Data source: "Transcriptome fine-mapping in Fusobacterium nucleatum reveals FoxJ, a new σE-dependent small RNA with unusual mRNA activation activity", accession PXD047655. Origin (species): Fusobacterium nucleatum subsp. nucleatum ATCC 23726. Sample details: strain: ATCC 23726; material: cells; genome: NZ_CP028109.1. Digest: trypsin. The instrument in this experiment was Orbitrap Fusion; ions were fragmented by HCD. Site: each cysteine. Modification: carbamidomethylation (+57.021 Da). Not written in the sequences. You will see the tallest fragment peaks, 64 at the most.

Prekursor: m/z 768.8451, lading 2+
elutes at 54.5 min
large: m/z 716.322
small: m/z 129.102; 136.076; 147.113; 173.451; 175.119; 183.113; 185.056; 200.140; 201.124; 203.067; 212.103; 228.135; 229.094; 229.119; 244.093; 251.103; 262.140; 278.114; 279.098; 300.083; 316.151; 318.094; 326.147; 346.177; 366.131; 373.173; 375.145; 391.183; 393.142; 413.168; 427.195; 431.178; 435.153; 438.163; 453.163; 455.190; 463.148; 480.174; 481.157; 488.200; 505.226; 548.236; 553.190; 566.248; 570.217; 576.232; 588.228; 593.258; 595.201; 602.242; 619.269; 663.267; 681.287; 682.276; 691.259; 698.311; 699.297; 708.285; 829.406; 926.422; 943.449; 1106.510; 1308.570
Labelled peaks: 147.113: y1 +K | 262.140: y2 +D | 391.183: y3 +E | 505.226: y4 +N | 619.269: y5 +N | 716.322: y6 +P | 829.406: y7 +I | 943.449: y8 +N | 1106.510: y9 +Y | 1308.570: y11 +SD | 229.119: b2 +ID | 316.151: b3 +S | 431.178: b4 +D | 708.285: b6 +YN | 129.102: y1-H2O | 373.173: y3-H2O | 488.200: y4-NH3 | 602.242: y5-NH3 | 698.311: y6-H2O | 699.297: y6-NH3 | 926.422: y8-NH3 | 413.168: b4-H2O | 576.232: b5-H2O | 691.259: b6-NH3 | 201.124: a2 | 185.056: internal DS-H2O | 200.140: internal NI-CO | 203.067: internal DS | 212.103: internal PN | 228.135: internal NI | 229.094: internal NN | 244.093: internal NE | 251.103: internal DY-CO | 278.114: internal YN | 279.098: internal DY | 300.083: internal DSD-H2O | 318.094: internal DSD | 326.147: internal PNN | 366.131: internal SDY | 393.142: internal DYN | 455.190: internal PNNE | 480.174: internal SDYN | 481.157: internal DSDY | 570.217: internal PNNED | 136.076: imm(Y)
Matches:
- IDSDYNIPNNEDK: high, 99%
Calculated monoisotopic mass: 1535.6740 Da | Error: +1.1 ppm | Cleavages seen: 11 of 12 | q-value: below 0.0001